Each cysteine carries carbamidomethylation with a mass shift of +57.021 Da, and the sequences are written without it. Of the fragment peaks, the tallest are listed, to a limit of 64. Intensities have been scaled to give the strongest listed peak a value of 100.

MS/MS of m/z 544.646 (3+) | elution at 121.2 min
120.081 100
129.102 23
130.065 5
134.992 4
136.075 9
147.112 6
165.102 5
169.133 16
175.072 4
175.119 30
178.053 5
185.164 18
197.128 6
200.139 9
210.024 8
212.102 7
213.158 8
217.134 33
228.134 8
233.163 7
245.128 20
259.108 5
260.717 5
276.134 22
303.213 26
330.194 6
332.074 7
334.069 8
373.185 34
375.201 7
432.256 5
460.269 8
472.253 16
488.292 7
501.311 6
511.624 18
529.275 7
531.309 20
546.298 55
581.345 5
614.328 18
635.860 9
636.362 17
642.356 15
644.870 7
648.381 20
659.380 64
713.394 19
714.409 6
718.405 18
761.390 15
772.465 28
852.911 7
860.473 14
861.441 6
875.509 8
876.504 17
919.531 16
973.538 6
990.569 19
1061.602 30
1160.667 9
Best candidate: VPFQVAAFLLNEKR
Certainty: 99%
Alternatives: none in contention
Matched intensity: 76%
Cleavages seen: 13 of 13
From protein: Ribonuclease E (rne, Q9HZM8)
Protein positions: 440-453
Organism: Pseudomonas aeruginosa
Measured neutral mass: 1630.916 Da
Assigned peaks: {"Imm-F": 120.081, "y5+": 659.380, "y4+": 546.298, "internal-PFQ": 373.185, "internal-PF-CO": 217.134, "y9+": 1061.602, "y1+": 175.119, "y6+": 772.465, "y2+": 303.213, "internal-FQ": 276.134, "y9++": 531.309, "internal-PF": 245.128, "b7+": 713.394, "y8+": 990.569, "y13+++": 511.624, "internal-PFQVAA": 614.328, "y12++": 718.405, "y11-NH3++": 636.362, "y7+": 919.531, "a2+": 169.133, "b4+": 472.253, "b6+": 642.356, "b8+": 860.473, "y11-H2O++": 635.860, "y10+": 1160.667, "internal-QV-CO": 200.139, "internal-QV": 228.134, "y7++": 460.269, "y11++": 644.870, "y4-NH3+": 529.275, "internal-FQV": 375.201, "b2+": 197.128, "b9+": 973.538, "y5++": 330.194, "y3+": 432.256}

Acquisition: The sample was prepared from Pseudomonas aeruginosa PAO1. Recorded for this sample: strain: PAO1; material: cell lysate; medium: iron-starvation medium. Digest: trypsin. Source instrument: Q Exactive.